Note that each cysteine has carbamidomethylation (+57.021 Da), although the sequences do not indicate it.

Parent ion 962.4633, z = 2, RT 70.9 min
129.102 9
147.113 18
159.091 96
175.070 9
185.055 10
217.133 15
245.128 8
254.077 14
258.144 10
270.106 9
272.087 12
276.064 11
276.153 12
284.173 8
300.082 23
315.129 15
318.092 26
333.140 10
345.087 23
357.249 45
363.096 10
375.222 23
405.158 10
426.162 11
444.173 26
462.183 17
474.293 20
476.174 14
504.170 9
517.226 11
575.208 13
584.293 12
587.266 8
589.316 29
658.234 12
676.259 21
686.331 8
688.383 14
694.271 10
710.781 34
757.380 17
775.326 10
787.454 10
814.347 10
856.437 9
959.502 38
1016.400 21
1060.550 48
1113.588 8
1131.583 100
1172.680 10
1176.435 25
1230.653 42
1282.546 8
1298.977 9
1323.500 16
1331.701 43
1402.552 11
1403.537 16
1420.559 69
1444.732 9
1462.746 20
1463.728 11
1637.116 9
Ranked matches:
1. SSGTEMTVATGDVVDVVEK 99%
Theoretical neutral mass: 1922.9143 Da; Share of listed intensity explained: 46%; Cleavages seen: 15 of 18; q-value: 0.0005
Fragment matches:
129.102 9 y1-H2O
147.113 18 y1
159.091 96 ?
175.070 9 b2
185.055 10 ?
217.133 15 ?
245.128 8 ?
254.077 14 ?
258.144 10 y2-H2O
270.106 9 ?
272.087 12 ?
276.064 11 ?
276.153 12 y2
284.173 8 ?
300.082 23 ?
315.129 15 b4-H2O
318.092 26 ?
333.140 10 b4
345.087 23 ?
357.249 45 ?
363.096 10 ?
375.222 23 y3
405.158 10 ?
426.162 11 ?
444.173 26 b5-H2O
462.183 17 b5
474.293 20 y4
476.174 14 ?
504.170 9 ?
517.226 11 ?
575.208 13 b6-H2O
584.293 12 ?
587.266 8 ?
589.316 29 y5
658.234 12 ?
676.259 21 b7-H2O
686.331 8 ?
688.383 14 y6
694.271 10 b7
710.781 34 ?
757.380 17 ?
775.326 10 b8-H2O
787.454 10 y7
814.347 10 ?
856.437 9 ?
959.502 38 y9
1016.400 21 ?
1060.550 48 y10
1113.588 8 y11-H2O
1131.583 100 y11
1172.680 10 ?
1176.435 25 ?
1230.653 42 y12
1282.546 8 ?
1298.977 9 ?
1323.500 16 ?
1331.701 43 y13
1402.552 11 ?
1403.537 16 ?
1420.559 69 ?
1444.732 9 y14-H2O
1462.746 20 y14
1463.728 11 ?
1637.116 9 ?

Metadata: Protease: trypsin. Instrument = LTQ Orbitrap Velos.